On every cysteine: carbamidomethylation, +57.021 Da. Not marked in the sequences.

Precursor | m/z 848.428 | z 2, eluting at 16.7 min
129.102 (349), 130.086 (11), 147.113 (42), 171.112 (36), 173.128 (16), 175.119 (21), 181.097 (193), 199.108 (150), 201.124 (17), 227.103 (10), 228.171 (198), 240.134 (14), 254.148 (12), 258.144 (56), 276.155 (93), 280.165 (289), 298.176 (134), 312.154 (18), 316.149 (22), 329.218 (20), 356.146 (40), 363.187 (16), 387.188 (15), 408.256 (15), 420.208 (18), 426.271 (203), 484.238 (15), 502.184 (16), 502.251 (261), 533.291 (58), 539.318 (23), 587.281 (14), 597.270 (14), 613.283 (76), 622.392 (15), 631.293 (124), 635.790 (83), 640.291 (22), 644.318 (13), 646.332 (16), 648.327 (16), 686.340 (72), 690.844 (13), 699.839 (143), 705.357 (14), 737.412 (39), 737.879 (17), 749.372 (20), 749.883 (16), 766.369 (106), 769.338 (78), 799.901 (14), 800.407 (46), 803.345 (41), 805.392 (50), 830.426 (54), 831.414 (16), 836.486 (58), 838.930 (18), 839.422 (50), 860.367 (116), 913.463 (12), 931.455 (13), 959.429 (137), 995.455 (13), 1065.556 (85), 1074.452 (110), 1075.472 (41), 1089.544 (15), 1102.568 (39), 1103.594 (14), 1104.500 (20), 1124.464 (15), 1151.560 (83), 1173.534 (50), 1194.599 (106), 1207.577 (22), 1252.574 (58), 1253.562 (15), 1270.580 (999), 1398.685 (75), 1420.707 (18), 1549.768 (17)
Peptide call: PTVKPVDVGGDEPEEK - 0.99
Mods: none; Explained intensity: 83%; Organism: Homo sapiens; Stretches of unproven order: G10-D11
Explained peaks: 147.113 y1; 276.155 y2; 502.251 y4; 631.293 y5; 803.345 y7; 860.367 y8; 959.429 y9; 1074.452 y10; 1173.534 y11; 1270.580 y12; 635.790 y12(2+); 1398.685 y13; 699.839 y13(2+); 749.372 y14(2+); 799.901 y15(2+); 199.108 b2; 298.176 b3; 426.271 b4; 622.392 b6; 737.412 b7; 836.486 b8; 1065.556 b11; 1194.599 b12; 646.332 b13(2+); 1420.707 b14; 129.102 y1-H2O; 130.086 y1-NH3; 258.144 y2-H2O; 387.188 y3-H2O; 484.238 y4-H2O; 613.283 y5-H2O; 1252.574 y12-H2O; 1253.562 y12-NH3; 690.844 y13-H2O(2+); 181.097 b2-H2O; 280.165 b3-H2O; 408.256 b4-H2O; 766.369 b15-H2O(2+); 171.112 a2; 839.422 p-H2O(2+); 173.128 int TV-CO; 201.124 int TV; 227.103 int EP; 228.171 int VK; 312.154 int PVD; 329.218 int TVK; 356.146 int EPE

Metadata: Sampled organism(s): Homo sapiens. Conditions of this sample: run type: fraction series; strain: Hep3B; material: cells; health: hepatocellular carcinoma; method: Q Exactive, data-dependent LC-MS/MS; fraction: fraction 18. Ion dissociation was performed by HCD.